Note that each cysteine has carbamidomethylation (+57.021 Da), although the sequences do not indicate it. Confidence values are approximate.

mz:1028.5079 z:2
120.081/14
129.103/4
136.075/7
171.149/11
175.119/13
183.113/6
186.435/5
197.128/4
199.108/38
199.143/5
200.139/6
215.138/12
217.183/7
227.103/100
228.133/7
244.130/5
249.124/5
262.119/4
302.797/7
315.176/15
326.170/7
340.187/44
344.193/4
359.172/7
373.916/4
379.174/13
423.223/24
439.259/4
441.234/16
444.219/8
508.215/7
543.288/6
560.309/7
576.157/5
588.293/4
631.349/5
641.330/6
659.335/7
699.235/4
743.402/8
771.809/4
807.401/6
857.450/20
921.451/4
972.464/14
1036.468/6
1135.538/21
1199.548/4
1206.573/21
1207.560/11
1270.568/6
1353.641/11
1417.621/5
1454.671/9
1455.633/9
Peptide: VVPELTFAYDNSLVEGM(+15.99)R
How sure: 99%
Modified residues: oxidation on M17
Theoretical neutral mass: 2054.9983 Da
Precursor mass error: +1.4 ppm
Source protein: Ribosome-binding factor A (rbfA, B4F2C0)
Measured neutral mass: 2055.001 Da
Stretches of unproven order: P3-T6, S12-V14, G16-M17
Peak annotations:
* 120.081 = immonium F
* 136.075 = immonium Y
* 171.149 = a2
* 175.119 = y1
* 199.143 = b2
* 315.176 = y3-CH4SO
* 379.174 = y3
* 444.219 = y4-CH4SO
* 508.215 = y4
* 543.288 = y5-CH4SO
* 743.402 = y7-CH4SO
* 807.401 = y7
* 857.450 = y8-CH4SO
* 921.451 = y8
* 1036.468 = y9
* 1135.538 = y10-CH4SO
* 1199.548 = y10
* 1206.573 = y11-CH4SO
* 1270.568 = y11
* 1353.641 = y12-CH4SO
* 1417.621 = y12

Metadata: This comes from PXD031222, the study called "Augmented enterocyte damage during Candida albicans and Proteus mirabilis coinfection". The study covers Candida albicans and Proteus mirabilis HI4320. Experimental condition: strain: HI4320; medium: KBM cell culture medium; treatment: none (unconditioned medium); time: 5 h. Enzyme: trypsin. MS/MS acquired on Q Exactive HF.